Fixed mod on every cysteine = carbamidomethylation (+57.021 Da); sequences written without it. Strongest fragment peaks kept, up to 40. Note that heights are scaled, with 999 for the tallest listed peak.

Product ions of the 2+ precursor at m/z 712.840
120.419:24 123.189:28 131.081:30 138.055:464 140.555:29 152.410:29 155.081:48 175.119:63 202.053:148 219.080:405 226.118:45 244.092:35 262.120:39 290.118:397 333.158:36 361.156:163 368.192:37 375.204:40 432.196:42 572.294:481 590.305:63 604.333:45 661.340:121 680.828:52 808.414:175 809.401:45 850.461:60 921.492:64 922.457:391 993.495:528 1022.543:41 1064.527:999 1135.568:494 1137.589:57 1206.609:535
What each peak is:
175.119,y1
590.305,y4
661.340,y5
808.414,y6
922.457,y7
993.495,y8
1064.527,y9
1135.568,y10
1206.609,y11
219.080,b2
290.118,b3
361.156,b4
432.196,b5
572.294,y4-H2O
155.081,b2-CH4SO
226.118,b3-CH4SO
368.192,b5-CH4SO
262.120,a3
333.158,a4
Putative peptide: AM(+15.99)AAAANFAW(+15.99)VNR [likely]
Measured neutral mass: 1423.665 Da

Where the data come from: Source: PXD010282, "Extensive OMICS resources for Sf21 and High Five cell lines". Species listed for the study: Spodoptera frugiperda and Trichoplusia ni. Sample conditions: strain: High Five; material: cells; extract: tryptic peptides, high pH reversed-phase prefractionated; method: MaxQuant Andromeda peak list, HCD FTMS. Protease: trypsin. Processing: isotope clusters collapsed and converted to charge 1; other peaks left as measured.